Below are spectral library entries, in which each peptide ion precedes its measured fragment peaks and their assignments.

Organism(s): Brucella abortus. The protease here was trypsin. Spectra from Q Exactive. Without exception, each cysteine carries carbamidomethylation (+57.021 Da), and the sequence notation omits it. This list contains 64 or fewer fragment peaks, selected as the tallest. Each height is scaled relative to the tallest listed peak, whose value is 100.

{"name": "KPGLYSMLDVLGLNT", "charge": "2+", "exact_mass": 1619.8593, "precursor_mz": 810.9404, "m_z": [127.0872, 129.1030, 130.0502, 136.0763, 143.1181, 155.0833, 159.0918, 171.1043, 199.0716, 200.0558, 201.1241, 210.9171, 216.0986, 217.0836, 228.1345, 234.1090, 253.0961, 268.1663, 270.1229, 283.1752, 285.1562, 329.1830, 330.1656, 386.2047, 387.1888, 396.2609, 404.2142, 431.2304, 499.2823, 500.2644, 503.2572, 552.7926, 559.3214, 637.8541, 762.3831, 777.3953, 793.4241, 800.4599, 801.9174, 844.3935, 877.4197, 878.4121, 890.4763, 949.4164, 975.4565, 976.4732, 977.4584, 1005.5109, 1076.5939, 1086.5566, 1087.5408, 1089.5525, 1104.5760, 1146.5723, 1189.6746, 1199.6313, 1217.6575, 1233.5404, 1234.5590, 1274.6854, 1332.6025, 1359.7595, 1360.7610, 1387.7742], "h": [5, 24, 15, 4, 21, 4, 7, 31, 8, 6, 5, 22, 83, 100, 16, 47, 4, 15, 8, 4, 13, 15, 7, 23, 16, 8, 4, 8, 5, 6, 16, 5, 7, 4, 6, 8, 4, 15, 5, 5, 29, 8, 18, 22, 5, 20, 6, 77, 8, 8, 6, 6, 93, 5, 5, 6, 45, 6, 5, 95, 14, 5, 6, 45], "assignment": ["internal-PG-CO", "", "", "Y immonium", "", "internal-PG", "", "", "", "", "", "", "y2-H2O", "y2-NH3", "internal-LN", "y2", "", "internal-PGL", "", "b3", "internal-GLN", "y3-H2O", "y3-NH3", "y4-H2O", "y4-NH3", "b4", "y4", "internal-PGLY", "y5-H2O", "y5-NH3", "b9++", "b10++", "b5", "b12++", "", "b7", "", "", "", "", "", "", "b8", "", "", "", "", "b9", "", "b10-H2O", "b10-NH3", "", "b10", "", "", "b11-H2O", "b11", "", "", "b12", "", "", "", "b13"]}
Posterior probability: 0.99

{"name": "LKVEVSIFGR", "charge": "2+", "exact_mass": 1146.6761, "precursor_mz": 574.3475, "m_z": [120.0814, 129.1022, 175.1192, 201.1234, 242.1863, 256.1650, 341.2537, 348.1947, 379.2100, 517.8036, 579.3256, 678.4015, 679.3927, 807.4377, 808.4304, 906.5079], "h": [6, 89, 12, 6, 15, 5, 14, 4, 4, 13, 20, 21, 4, 51, 14, 100], "assignment": ["F immonium", "", "y1", "internal-SI", "b2", "", "b3", "internal-SIF", "y3", "y9++", "y5", "y6", "", "y7", "", "y8"]}
Posterior probability: 0.99